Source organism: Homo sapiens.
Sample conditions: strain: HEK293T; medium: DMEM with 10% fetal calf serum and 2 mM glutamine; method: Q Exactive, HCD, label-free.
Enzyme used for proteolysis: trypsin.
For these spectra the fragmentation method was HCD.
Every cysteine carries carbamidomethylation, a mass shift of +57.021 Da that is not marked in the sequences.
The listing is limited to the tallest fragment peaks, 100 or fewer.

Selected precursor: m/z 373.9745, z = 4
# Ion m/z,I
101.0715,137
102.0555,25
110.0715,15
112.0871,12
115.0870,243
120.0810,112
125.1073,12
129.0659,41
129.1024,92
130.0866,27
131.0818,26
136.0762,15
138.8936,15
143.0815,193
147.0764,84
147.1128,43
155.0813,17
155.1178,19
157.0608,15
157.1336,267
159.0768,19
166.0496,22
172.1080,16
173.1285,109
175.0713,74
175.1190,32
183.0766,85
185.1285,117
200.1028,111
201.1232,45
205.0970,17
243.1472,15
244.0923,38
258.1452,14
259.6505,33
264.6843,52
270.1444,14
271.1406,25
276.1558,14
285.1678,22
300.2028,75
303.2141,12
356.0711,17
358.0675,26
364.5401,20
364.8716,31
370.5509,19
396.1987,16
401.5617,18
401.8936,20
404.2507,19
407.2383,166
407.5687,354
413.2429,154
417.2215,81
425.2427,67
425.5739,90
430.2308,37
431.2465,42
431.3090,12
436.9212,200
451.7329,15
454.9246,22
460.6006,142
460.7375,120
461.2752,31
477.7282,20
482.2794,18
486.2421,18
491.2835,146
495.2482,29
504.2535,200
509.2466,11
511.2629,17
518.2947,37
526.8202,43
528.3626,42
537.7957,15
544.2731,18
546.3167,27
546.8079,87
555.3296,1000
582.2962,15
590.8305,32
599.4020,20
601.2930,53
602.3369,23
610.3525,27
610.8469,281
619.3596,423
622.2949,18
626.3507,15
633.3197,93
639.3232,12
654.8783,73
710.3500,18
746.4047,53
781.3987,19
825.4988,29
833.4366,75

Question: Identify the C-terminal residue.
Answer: The residue is lysine (K).

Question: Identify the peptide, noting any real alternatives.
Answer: LAAQGARPEAPKRK
How sure: secure, 99%

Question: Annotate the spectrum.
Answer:
555.3296 y10++
619.3596 y11++
610.8469 y11-NH3++
157.1336 a2
115.0870 internal AA-CO
436.9212 y12+++
143.0815 internal AA
460.6006 y13+++
101.0715 Imm-Q
185.1285 b2
200.1028 internal AQ
129.1024 y1-H2O
300.2028 y5++
654.8783 y12++
264.6843 y4++
147.1128 y1
526.8202 y9++
528.3626 y4
129.0659 internal GA
825.4988 y7
130.0866 y1-NH3
610.3525 y11-H2O++
102.0555 Imm-E
271.1406 internal AAQ
285.1678 internal GAR
599.4020 y5
172.1080 internal AQ-CO
112.0871 Imm-R-NH3
431.3090 y3
303.2141 y2

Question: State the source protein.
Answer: Prolyl hydroxylase EGLN2 (EGLN2, Q96KS0), residues 107 to 120.

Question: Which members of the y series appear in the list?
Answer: y1, y2, y3, y4, y5, y7, y9, y10, y11, y12 and y13.

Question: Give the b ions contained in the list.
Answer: b2.